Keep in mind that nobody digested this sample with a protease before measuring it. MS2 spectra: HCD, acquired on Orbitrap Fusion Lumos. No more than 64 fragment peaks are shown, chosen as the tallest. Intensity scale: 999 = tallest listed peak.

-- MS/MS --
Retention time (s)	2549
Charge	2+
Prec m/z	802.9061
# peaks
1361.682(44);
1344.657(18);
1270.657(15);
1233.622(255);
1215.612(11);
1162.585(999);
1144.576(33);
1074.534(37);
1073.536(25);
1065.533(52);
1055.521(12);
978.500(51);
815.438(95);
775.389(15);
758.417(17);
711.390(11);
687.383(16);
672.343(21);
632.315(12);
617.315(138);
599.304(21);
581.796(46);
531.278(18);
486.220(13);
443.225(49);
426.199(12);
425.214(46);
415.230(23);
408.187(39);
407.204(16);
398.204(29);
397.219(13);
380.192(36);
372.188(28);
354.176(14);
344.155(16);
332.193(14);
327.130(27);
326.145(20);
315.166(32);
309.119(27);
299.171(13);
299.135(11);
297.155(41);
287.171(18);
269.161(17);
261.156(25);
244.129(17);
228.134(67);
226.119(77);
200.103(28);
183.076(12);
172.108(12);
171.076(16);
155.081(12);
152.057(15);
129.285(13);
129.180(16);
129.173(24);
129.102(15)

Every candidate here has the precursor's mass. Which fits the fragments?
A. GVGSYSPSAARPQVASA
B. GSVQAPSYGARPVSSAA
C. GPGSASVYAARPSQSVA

Best fit: B

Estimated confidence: 99%
What each peak is: 531.278: y6 | 687.383: y7 +R | 758.417: y8 +A | 815.438: y9 +G | 978.500: y10 +Y | 1065.533: y11 +S | 1162.585: y12 +P | 581.796: y12²⁺ | 1233.622: y13 +A | 617.315: y13²⁺ | 1361.682: y14 +Q | 244.129: b3 +GSV | 372.188: b4 +Q | 443.225: b5 +A | 1074.534: b11 | 1270.657: b13 +PV | 1144.576: y12-H2O | 1215.612: y13-H2O | 1344.657: y14-NH3 | 672.343: y14-H2O²⁺ | 226.119: b3-H2O | 354.176: b4-H2O | 425.214: b5-H2O | 426.199: b5-NH3 | 415.230: a5 | 172.108: int. QA-CO | 200.103: int. QA | 228.134: int. VQ | 297.155: int. QAP | 299.171: int. VQA | 315.166: int. SVQ | 632.315: int. PSYGAR